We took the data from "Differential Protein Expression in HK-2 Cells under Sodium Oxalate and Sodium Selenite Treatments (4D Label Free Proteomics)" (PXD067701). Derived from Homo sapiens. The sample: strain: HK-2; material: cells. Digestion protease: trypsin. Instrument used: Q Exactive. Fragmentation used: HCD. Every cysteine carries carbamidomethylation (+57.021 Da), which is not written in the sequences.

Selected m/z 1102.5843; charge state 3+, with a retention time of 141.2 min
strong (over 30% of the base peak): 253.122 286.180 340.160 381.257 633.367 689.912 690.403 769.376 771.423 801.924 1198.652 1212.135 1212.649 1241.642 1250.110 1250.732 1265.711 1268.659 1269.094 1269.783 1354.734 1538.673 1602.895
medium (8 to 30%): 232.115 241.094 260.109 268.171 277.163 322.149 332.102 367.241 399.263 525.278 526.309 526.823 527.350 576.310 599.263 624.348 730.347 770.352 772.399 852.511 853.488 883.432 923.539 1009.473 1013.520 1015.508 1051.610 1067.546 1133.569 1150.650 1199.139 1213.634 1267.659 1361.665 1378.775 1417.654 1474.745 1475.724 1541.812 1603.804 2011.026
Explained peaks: b12^2 at 633.367, y2 at 253.122, b12 at 1265.711, y14 at 1538.673, b13^2 at 689.912, b4-H2O at 381.257, b22^2 at 1212.135, b3 at 286.180, b14^2 at 771.423, internal GNC at 332.102, b13 at 1378.775, b8 at 852.511, b3-H2O at 268.171, b10 at 1051.610, b5 at 527.350, b27-H2O^2 at 1474.745, b9 at 923.539, b10^2 at 526.309, b4 at 399.263, b12-H2O^2 at 624.348, y29^2 at 1603.804
Peptide: VVSLKPEVAQVDLYILGQADHFIGNCVSSF, probable, 90%
Molecular formula: C150H233N37O45S; Calculated monoisotopic mass: 3304.6802 Da; Precursor error: +15.4 ppm; Matched intensity: 34%; Cleavages seen: 13 of 29; Specificity: one end was not made by the enzyme; Residues the ladder does not order: V2-S3, P6-V8, V11-D12, G17-F22, I23-S28, S29-F30